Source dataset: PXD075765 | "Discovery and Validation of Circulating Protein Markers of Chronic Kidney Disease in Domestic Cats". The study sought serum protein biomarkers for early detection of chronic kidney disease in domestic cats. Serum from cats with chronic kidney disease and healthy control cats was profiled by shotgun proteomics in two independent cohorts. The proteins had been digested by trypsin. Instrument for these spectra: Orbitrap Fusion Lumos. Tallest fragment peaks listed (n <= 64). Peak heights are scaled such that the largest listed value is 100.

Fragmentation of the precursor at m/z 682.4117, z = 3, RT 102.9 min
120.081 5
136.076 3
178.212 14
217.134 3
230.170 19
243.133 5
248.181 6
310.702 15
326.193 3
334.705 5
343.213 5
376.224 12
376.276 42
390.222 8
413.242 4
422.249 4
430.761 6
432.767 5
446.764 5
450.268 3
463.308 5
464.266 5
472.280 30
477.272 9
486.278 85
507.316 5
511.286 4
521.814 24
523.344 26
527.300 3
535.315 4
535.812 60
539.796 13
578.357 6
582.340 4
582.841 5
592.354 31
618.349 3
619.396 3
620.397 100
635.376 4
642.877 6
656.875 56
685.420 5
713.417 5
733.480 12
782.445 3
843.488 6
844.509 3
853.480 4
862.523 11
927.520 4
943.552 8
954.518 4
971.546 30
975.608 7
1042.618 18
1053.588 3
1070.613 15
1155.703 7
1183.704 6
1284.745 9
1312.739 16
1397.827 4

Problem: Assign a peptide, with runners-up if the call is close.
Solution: [+229.1629]-RVAEGTQVLELPFK[+229.1629]
ID confidence: 99%

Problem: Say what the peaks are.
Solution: 620.397 is y3, 486.278 is b7++, 535.812 is b8++, 656.875 is b10++, 376.276 is y1, 592.354 is b9++, 971.546 is b7, 523.344 is y2, 230.170 is whole tag, 1042.618 is a8, 1312.739 is b10, 310.702 is y3++, 1070.613 is b8, 733.480 is y4, 862.523 is y5, 1284.745 is a10, 477.272 is b7-H2O++, 943.552 is a7, 975.608 is y6, 1155.703 is a9, 843.488 is b6, 1183.704 is b9, 685.420 is b4, 243.133 is internal LE, 120.081 is Imm-F, 343.213 is b4++, 713.417 is b11++, 954.518 is b7-NH3, 422.249 is b6++, 413.242 is b6-H2O++, 527.300 is b8-NH3++, 1053.588 is b8-NH3, 844.509 is y5-H2O